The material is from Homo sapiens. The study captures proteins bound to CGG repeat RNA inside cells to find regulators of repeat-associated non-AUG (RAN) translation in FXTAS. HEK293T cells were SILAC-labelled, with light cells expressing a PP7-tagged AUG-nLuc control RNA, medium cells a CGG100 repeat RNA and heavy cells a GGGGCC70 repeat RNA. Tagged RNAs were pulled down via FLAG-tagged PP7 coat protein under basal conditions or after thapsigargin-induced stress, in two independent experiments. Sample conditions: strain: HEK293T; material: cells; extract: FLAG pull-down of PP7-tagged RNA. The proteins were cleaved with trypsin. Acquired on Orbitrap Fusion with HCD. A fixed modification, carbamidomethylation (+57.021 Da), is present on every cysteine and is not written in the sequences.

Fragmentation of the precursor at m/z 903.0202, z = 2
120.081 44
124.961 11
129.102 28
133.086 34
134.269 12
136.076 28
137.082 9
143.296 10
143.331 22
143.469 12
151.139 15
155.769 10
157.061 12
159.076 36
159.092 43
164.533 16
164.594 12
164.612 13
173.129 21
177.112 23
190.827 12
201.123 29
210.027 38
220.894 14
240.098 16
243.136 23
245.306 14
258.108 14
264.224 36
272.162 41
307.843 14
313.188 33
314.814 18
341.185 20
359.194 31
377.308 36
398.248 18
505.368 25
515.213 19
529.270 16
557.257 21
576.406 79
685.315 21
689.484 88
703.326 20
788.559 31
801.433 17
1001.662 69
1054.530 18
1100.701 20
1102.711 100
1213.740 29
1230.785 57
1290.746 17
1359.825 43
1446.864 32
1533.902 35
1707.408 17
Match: TGLSSEQTVNVLAQILK[+4.0251]
Certainty: 99%
Modified residues: a SILAC label on K17; Calculated monoisotopic mass: 1804.0244 Da; Precursor error: +0.8 ppm; Organism: Homo sapiens
Identified fragments: 151.139: y1; 159.076: b2; 173.129: int. LS-28; 201.123: int. LS; 240.098: int. EQ-18; 258.108: int. EQ; 264.224: y2; 272.162: b3; 313.188: int. VNV; 341.185: b4-18; 359.194: b4; 377.308: y3; 505.368: y4; 557.257: b6-18; 576.406: y5; 685.315: b7-18; 689.484: y6; 703.326: b7; 788.559: y7; 1001.662: y9; 1102.711: y10; 1213.740: y11-17; 1230.785: y11; 1359.825: y12; 1446.864: y13; 1533.902: y14